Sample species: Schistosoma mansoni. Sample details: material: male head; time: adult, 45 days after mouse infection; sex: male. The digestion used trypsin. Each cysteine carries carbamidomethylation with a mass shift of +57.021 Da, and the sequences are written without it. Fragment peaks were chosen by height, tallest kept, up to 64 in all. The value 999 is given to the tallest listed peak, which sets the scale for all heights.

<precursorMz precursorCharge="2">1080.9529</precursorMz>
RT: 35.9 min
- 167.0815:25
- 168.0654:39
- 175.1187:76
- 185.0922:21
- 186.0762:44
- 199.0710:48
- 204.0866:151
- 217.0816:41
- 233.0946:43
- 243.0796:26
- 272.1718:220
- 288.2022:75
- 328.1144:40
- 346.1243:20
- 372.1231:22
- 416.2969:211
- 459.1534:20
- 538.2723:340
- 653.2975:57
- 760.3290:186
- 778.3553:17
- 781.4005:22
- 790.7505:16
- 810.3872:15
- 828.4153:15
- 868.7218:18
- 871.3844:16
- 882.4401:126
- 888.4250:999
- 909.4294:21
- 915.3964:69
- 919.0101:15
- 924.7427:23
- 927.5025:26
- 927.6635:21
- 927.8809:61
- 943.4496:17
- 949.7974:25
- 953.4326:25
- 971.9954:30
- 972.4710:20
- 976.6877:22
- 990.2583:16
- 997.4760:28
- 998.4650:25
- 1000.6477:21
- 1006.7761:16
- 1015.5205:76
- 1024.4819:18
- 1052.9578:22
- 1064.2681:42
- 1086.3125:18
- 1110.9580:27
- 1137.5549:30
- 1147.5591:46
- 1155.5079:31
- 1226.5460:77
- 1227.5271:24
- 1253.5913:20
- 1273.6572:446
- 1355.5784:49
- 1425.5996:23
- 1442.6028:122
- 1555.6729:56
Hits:
  EMESELSENDDTKDHEPR (prob. 0.99)
Modifications: none; Formula: C85H133N25O39S; Calculated monoisotopic mass: 2159.8913 Da; Explained intensity: 30%; Bond coverage: 11 of 17; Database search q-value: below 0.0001; Organism: Schistosoma mansoni; Measured neutral mass: 2159.891 Da
Fragment annotation:
- 167.0815:25 ?
- 168.0654:39 ?
- 175.1187:76 y1
- 185.0922:21 ?
- 186.0762:44 ?
- 199.0710:48 ?
- 204.0866:151 ?
- 217.0816:41 ?
- 233.0946:43 a2
- 243.0796:26 b2-H2O
- 272.1718:220 y2
- 288.2022:75 ?
- 328.1144:40 int. ESE-H2O
- 346.1243:20 int. ESE
- 372.1231:22 b3-H2O
- 416.2969:211 ?
- 459.1534:20 b4-H2O
- 538.2723:340 y4
- 653.2975:57 y5
- 760.3290:186 ?
- 778.3553:17 y13^2
- 781.4005:22 y6
- 790.7505:16 ?
- 810.3872:15 ?
- 828.4153:15 ?
- 868.7218:18 ?
- 871.3844:16 ?
- 882.4401:126 y7
- 888.4250:999 ?
- 909.4294:21 ?
- 915.3964:69 ?
- 919.0101:15 ?
- 924.7427:23 ?
- 927.5025:26 ?
- 927.6635:21 ?
- 927.8809:61 ?
- 943.4496:17 ?
- 949.7974:25 ?
- 953.4326:25 ?
- 971.9954:30 ?
- 972.4710:20 ?
- 976.6877:22 ?
- 990.2583:16 ?
- 997.4760:28 y8
- 998.4650:25 ?
- 1000.6477:21 ?
- 1006.7761:16 ?
- 1015.5205:76 ?
- 1024.4819:18 ?
- 1052.9578:22 ?
- 1064.2681:42 ?
- 1086.3125:18 ?
- 1110.9580:27 ?
- 1137.5549:30 ?
- 1147.5591:46 ?
- 1155.5079:31 ?
- 1226.5460:77 y10
- 1227.5271:24 ?
- 1253.5913:20 ?
- 1273.6572:446 ?
- 1355.5784:49 y11
- 1425.5996:23 y12-NH3
- 1442.6028:122 y12
- 1555.6729:56 y13